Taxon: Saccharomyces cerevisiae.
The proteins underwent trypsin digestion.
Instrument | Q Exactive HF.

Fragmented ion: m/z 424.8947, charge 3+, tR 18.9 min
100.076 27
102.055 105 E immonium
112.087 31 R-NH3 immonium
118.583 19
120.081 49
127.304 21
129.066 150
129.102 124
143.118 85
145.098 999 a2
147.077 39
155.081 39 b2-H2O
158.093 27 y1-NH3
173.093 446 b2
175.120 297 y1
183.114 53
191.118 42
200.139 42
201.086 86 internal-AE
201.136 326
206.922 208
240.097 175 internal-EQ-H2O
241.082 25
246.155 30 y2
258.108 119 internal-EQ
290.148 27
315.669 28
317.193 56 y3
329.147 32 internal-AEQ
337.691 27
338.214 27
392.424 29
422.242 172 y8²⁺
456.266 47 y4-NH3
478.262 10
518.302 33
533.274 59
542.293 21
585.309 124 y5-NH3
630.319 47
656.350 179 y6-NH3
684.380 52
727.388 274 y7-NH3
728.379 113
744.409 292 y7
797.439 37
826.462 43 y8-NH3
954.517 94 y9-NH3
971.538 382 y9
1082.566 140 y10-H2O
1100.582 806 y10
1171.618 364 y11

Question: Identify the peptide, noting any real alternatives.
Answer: TAEQVAAERAAR
Estimated confidence: 99%

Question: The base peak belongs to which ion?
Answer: The ion observed at m/z 145.098 is a2. It represents the first 2 residues (TA), charge 1+, minus CO.

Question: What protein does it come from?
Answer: Large ribosomal subunit protein uL30A (RPL7A, P05737), residues 22 to 33.

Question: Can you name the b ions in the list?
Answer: b2.